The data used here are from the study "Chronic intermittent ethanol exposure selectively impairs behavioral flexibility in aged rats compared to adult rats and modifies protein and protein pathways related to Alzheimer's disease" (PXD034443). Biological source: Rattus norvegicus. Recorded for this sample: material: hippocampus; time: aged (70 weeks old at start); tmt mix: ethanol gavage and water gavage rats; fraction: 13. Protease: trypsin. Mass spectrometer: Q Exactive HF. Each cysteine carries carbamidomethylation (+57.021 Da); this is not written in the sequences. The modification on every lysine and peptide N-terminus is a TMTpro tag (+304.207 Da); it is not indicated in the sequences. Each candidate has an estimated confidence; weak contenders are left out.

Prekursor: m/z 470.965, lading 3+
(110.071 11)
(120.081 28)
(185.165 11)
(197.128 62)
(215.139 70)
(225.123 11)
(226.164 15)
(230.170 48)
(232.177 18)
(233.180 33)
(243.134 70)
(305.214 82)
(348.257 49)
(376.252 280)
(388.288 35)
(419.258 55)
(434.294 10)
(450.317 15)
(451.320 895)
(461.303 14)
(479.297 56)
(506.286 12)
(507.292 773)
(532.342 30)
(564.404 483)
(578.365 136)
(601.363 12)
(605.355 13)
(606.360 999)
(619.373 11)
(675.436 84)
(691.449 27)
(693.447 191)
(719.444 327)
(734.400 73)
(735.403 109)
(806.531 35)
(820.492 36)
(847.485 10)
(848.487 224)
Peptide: NLSDLLK
Conf.: 75%
Runners-up: NLSDLIK, 25%
These differ only by I and L, which have the same mass.
Ion assignments (top candidate): 451.320 = y1+, 226.164 = y1++, 564.404 = y2+, 419.258 = b1+, 532.342 = b2+, 619.373 = b3+, 734.400 = b4+, 847.485 = b5+, 434.294 = y1-NH3+, 601.363 = b3-H2O+, 305.214 = whole tag